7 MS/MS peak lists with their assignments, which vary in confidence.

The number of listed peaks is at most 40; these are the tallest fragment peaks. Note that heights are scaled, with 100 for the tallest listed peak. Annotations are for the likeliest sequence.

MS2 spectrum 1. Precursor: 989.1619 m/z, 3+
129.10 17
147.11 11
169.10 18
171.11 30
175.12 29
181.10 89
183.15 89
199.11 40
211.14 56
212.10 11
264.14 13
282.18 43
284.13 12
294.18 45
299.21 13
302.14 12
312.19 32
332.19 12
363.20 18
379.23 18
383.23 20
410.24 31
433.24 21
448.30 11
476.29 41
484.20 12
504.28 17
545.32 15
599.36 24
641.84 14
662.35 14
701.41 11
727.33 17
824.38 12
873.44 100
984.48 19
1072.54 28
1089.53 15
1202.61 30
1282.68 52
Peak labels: no assignments
What it could be: not identified

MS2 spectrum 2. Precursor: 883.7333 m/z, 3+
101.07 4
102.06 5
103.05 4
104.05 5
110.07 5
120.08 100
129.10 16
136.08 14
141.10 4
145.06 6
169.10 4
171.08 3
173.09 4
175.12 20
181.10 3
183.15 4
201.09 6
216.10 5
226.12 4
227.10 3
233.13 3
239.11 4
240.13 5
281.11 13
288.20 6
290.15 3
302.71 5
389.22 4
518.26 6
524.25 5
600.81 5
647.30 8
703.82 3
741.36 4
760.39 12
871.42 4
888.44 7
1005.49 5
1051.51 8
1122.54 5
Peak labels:
  101.07 immonium Q
  102.06 immonium E
  120.08 immonium F
  136.08 immonium Y
  145.06 b2
  175.12 y1
  216.10 b3
  290.15 y2
  389.22 y3
  518.26 y4
  647.30 y5
  741.36 y13-NH3 2+
  760.39 y6
  871.42 y7-NH3
  888.44 y7
  1005.49 y17 2+
  1051.51 y8
  1122.54 y9
What it could be:
- SGASS[Phospho]AVPREESAAFAYQLEEVDR (uncertain)
- SGAS[Phospho]SAVPREESAAFAYQLEEVDR (uncertain)
- SGASSAVPREES[Phospho]AAFAYQLEEVDR (outside chance)
Too few site-determining ions to place the modification firmly.

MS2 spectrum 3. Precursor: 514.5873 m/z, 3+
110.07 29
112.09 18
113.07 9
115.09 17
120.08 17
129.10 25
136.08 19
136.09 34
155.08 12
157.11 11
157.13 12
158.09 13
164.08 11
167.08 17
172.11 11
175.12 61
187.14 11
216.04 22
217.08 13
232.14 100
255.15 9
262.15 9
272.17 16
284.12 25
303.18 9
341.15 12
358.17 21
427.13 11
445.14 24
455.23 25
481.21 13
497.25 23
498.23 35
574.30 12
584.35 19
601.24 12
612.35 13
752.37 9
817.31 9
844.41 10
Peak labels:
  112.09 immonium R-NH3
  136.08 immonium Y
  157.11 y1-H2O
  158.09 b3 2+
  175.12 y1
  216.04 immonium Y(ph)
  255.15 y2-NH3
  272.17 y2
  574.30 y5
  584.35 a6
  612.35 b6
What it could be:
- ASRPTVLY[Phospho]SNTPR (favoured)
- ASRPTVLYS[Phospho]NTPR (outside chance)
- ASRPTVLYSNT[Phospho]PR (outside chance)
Too few site-determining ions to place the modification firmly.

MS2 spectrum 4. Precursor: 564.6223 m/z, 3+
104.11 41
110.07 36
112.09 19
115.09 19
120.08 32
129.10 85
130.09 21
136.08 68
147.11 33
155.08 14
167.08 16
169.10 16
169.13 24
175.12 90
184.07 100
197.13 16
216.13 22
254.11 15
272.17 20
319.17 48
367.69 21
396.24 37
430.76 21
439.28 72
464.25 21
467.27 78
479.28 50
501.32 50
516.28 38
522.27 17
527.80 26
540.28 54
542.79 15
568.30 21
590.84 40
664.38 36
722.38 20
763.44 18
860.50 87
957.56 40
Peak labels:
  112.09 immonium R-NH3
  136.08 immonium Y
  169.10 int(PA)
  169.13 int(PV-CO)
  175.12 y1
  197.13 int(PV)
  216.13 b2
  319.17 b7-H3PO4 2+
  367.69 b8-H3PO4 2+
  430.76 y7 2+
  479.28 y8 2+
  501.32 y4
  527.80 y9 2+
  540.28 b6-H3PO4
  664.38 y5
  763.44 y6
  860.50 y7
  957.56 y8
What it could be:
- SKSS[Phospho]PAPPPVYPTKR (favoured)
- SKS[Phospho]SPAPPPVYPTKR (outside chance)
- S[Phospho]KSSPAPPPVYPTKR (outside chance)
Too few site-determining ions to place the modification firmly.

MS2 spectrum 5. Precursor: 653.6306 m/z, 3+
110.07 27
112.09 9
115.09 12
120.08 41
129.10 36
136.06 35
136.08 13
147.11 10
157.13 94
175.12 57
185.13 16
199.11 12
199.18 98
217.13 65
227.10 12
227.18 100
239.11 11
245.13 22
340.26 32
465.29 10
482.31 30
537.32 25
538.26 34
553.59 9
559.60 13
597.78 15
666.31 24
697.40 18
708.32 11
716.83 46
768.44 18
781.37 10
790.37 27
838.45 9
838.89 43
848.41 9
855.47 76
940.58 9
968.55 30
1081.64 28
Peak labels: no assignments
What it could be: not identified

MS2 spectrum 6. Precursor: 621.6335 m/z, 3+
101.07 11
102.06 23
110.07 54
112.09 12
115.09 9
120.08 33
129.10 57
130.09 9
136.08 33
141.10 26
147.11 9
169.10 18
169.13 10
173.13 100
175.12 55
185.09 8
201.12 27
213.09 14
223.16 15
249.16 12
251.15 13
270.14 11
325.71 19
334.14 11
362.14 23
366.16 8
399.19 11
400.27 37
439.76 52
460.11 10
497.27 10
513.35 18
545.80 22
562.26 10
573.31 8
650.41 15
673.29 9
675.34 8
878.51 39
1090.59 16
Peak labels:
  102.06 immonium E
  110.07 immonium H
  112.09 immonium R-NH3
  136.08 immonium Y
  173.13 a2
  175.12 y1
  185.09 int(PD-CO)
  201.12 b2
  213.09 int(PD)
  223.16 int(HI-CO)
  251.15 int(HI)
  270.14 b3-H3PO4
  325.71 y5 2+
  366.16 int(PMH)
  399.19 b4-H3PO4
  400.27 y3
  439.76 y7 2+
  460.11 int(S[Phospho]EY)
  497.27 y8 2+
  513.35 y4
  545.80 y9 2+
  562.26 b5-H3PO4
  650.41 y5
  675.34 b6-H3PO4
  878.51 y7
  1090.59 y9
What it could be:
- SIS[Phospho]EYIPDPMHIPKR (probable)
- S[Phospho]ISEYIPDPMHIPKR (outside chance)
Too few site-determining ions to place the modification firmly.
Precursor error: -0.6 ppm

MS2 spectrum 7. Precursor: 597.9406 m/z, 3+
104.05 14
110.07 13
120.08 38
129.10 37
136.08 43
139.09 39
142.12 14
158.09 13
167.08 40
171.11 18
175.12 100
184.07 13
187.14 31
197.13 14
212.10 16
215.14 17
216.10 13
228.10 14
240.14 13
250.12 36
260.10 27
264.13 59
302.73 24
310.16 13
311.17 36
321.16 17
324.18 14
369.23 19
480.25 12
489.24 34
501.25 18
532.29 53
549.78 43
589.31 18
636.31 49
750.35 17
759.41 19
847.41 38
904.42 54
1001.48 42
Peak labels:
  120.08 immonium F
  158.09 y1-NH3
  175.12 y1
  187.14 a2
  197.13 b2-H2O
  212.10 int(NP)
  215.14 b2
  216.10 int(TN)
  311.17 b3-H2O
  489.24 y4
  501.25 y9 2+
  549.78 y10 2+
  636.31 y5
  750.35 y6
  847.41 y7
  904.42 y8
  1001.48 y9
What it could be:
- LTNPTS[Phospho]PPGPNFNAER (favoured)
- LTNPT[Phospho]SPPGPNFNAER (outside chance)
- LT[Phospho]NPTSPPGPNFNAER (outside chance)
Too few site-determining ions to place the modification firmly.

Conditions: Origin (species): Neurospora crassa. These spectra were measured on Q Exactive.